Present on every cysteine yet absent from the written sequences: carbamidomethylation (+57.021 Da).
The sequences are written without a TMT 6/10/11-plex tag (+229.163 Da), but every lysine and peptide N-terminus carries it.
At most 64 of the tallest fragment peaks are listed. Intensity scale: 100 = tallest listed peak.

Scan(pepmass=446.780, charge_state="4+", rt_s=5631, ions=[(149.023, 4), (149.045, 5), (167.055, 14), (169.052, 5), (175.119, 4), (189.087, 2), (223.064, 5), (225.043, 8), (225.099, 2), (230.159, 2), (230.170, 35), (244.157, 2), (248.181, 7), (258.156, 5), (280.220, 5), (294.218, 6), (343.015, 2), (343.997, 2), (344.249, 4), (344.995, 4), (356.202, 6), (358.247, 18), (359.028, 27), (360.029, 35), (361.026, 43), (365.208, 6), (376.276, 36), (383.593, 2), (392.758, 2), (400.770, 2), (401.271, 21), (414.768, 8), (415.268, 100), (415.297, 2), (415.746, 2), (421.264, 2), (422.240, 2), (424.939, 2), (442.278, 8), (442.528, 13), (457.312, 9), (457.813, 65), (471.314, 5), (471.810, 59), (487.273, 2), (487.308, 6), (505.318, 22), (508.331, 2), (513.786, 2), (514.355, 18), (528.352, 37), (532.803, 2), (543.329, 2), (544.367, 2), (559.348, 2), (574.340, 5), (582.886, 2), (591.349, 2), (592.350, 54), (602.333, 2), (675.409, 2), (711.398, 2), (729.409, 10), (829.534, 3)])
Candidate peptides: {"KQNLLHSEK": "confident, 99%"}
Modifications: only the fixed ones
Theoretical neutral mass: 1783.0925 Da
Share of listed intensity explained: 55%
Bonds covered: 8 of 8
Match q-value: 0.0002
Protein match: Protein phosphatase 1 regulatory subunit 12A (PPP1R12A, O14974)
Location: 286-294
Stretches of unproven order: none
Annotated peaks: y1 +K 376.276; y2 +E 505.318; y3 +S 592.350; y4 +H 729.409; y4(2+) 365.208; b1(2+) +K 294.218; b2(2+) +Q 358.247; b3 +N 829.534; b3(2+) 415.268; b4(2+) +L 471.810; b5(2+) +L 528.352; y2-H2O 487.308; y2-H2O(2+) 244.157; y3-H2O 574.340; y4-H2O 711.398; y4-H2O(2+) 356.202; precursor-H2O(4+) 442.278; precursor-NH3(4+) 442.528; int HS 225.099; cleaved tag 230.170

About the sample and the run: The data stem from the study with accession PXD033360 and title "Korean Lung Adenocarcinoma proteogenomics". Source organism: Homo sapiens. The sample: material: lung tissue; clinical group: never-smoker lung adenocarcinoma without EGFR or ALK alteration; extract: tryptic peptides, high-pH reversed-phase fraction, global proteome; fraction: 19. Digestion protease: trypsin. MS2 spectra: HCD, acquired on Q Exactive.